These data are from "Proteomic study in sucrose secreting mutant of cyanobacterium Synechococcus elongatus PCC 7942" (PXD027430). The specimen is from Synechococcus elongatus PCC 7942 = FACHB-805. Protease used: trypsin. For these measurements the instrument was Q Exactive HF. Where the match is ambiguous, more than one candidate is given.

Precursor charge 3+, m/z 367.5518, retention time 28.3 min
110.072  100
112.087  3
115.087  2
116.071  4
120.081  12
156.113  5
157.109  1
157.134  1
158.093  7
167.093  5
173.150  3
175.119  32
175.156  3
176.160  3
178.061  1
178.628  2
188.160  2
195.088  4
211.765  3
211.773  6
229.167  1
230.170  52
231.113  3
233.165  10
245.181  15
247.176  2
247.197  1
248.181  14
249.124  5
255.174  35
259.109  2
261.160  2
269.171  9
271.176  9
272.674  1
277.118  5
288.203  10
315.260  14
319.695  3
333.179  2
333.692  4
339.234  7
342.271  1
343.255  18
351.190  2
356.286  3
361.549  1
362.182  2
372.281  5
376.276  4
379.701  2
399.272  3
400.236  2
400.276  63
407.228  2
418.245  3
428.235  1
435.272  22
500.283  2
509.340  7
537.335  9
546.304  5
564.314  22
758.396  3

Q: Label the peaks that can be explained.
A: 110.072 -> imm(H), 112.087 -> imm(R-17), 120.081 -> imm(F), 157.109 -> y1-18, 158.093 -> y1-17, 167.093 -> int. GH-28, 175.119 -> y1, 195.088 -> int. GH, 230.170 -> whole tag, 233.165 -> int. FI-28, 249.124 -> int. EF-28, 259.109 -> int. EF-18, 261.160 -> int. FI, 269.171 -> b3^2+, 271.176 -> y2-17, 277.118 -> int. EF, 288.203 -> y2, 315.260 -> a1, 333.692 -> b4^2+, 343.255 -> b1, 351.190 -> y5^2+, 361.549 -> parent-18^3+, 372.281 -> a2, 379.701 -> y6^2+, 400.276 -> b2, 407.228 -> b5^2+, 418.245 -> y3-17, 435.272 -> y3, 509.340 -> a3, 537.335 -> b3, 546.304 -> y4-18, 564.314 -> y4, 758.396 -> y6

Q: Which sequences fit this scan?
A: [+229.1629]-IGHEFIR (confident)

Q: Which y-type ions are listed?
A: y1, y2, y3, y4, y5 and y6.

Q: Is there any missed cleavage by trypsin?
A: Count: 0.

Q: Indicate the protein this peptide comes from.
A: GMP synthase [glutamine-hydrolyzing] (guaA, Q5N2F8, Synechococcus sp.), residues 314 to 320 (other genes whose proteins hold it: 1).

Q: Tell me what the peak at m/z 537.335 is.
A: The signal at m/z 537.335 corresponds to b3, namely the first 3 residues (IGH), charge 1+.